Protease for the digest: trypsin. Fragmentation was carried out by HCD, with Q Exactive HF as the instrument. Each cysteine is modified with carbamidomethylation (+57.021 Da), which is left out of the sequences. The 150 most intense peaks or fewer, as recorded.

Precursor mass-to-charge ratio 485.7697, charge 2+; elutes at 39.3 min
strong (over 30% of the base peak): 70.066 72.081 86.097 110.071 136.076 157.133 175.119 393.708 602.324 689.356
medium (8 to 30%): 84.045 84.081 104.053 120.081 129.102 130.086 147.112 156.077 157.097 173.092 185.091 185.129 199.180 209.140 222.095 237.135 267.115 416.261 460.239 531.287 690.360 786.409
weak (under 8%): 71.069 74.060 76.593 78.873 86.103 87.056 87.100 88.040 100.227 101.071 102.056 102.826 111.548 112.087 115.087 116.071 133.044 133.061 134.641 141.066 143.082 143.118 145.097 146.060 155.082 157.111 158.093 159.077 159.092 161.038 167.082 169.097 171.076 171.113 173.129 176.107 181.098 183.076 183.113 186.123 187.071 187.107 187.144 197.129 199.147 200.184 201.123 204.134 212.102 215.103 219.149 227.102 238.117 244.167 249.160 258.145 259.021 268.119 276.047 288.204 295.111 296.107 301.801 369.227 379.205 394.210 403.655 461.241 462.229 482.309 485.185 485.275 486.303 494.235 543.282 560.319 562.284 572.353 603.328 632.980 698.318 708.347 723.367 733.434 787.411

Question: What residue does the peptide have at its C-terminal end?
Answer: Arginine, written R.

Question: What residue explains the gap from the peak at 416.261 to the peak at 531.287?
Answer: With a residue mass of 115.027, aspartate (D) matches the gap of 115.026.

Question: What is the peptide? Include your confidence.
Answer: AIPSADQIR
How sure: 99%
Alternative assignments: none

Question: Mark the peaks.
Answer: 70.066: immonium P | 71.069: immonium P+i | 84.045: immonium Q-NH3 | 86.097: immonium L/I | 87.100: immonium L/I+i | 88.040: immonium D | 101.071: immonium Q | 112.087: immonium R-NH3 | 141.066: int(SA-H2O) | 157.097: int(PS-CO) | 157.133: a2 | 158.093: y1-NH3 | 159.077: int(SA) | 167.082: int(PS-H2O) | 175.119: y1 | 185.091: int(PS) | 185.129: b2 | 187.071: int(AD) | 288.204: y2 | 393.708: y7(2+) | 394.210: y7(2+)+i | 416.261: y3 | 531.287: y4 | 602.324: y5 | 603.328: y5+i | 689.356: y6 | 690.360: y6+i | 786.409: y7 | 787.411: y7+i

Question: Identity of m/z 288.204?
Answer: m/z 288.204 is y2: the last 2 residues (IR), charge 1+.

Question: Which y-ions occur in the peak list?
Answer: y1, y2, y3, y4, y5, y6 and y7.